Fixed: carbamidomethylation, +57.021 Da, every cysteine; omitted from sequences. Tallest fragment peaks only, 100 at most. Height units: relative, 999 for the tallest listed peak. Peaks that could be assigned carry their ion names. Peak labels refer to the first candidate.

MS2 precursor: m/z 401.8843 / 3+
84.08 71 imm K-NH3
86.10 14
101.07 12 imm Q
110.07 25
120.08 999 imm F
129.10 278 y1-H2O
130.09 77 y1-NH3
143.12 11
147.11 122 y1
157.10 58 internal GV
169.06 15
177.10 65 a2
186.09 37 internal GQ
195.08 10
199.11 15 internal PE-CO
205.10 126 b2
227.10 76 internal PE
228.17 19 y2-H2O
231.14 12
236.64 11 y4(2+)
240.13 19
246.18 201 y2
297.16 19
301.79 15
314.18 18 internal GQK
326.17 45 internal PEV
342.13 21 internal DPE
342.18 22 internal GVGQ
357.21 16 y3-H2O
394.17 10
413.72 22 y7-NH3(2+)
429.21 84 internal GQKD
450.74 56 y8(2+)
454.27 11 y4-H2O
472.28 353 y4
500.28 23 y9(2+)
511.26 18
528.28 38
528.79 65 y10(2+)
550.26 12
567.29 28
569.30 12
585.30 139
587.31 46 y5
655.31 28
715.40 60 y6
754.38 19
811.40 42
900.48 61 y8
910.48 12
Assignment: FGVGQKDPEVK (very high, 99%)
Chemical formula: C54H86N14O17; Share of listed intensity explained: 86%; Cleavages seen: 8 of 10; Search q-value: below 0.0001; Protein match: Coatomer subunit gamma (SMACR_05435, A0A8S8ZPL8); Protein positions: 515-525; Measured neutral mass: 1202.631 Da

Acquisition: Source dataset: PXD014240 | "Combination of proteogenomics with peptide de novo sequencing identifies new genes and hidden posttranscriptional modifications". Origin (species): Sordaria macrospora. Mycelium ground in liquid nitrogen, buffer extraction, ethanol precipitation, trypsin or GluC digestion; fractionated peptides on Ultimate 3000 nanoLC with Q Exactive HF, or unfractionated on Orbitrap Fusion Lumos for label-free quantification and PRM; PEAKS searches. Recorded for this sample: strain: R19027 (wild type); genotype: wild type; genome: PRJNA391581; material: mycelium; time: 7 days; medium: BMM liquid medium; method: trypsin digestion, pH 8. Proteins were proteolysed with trypsin.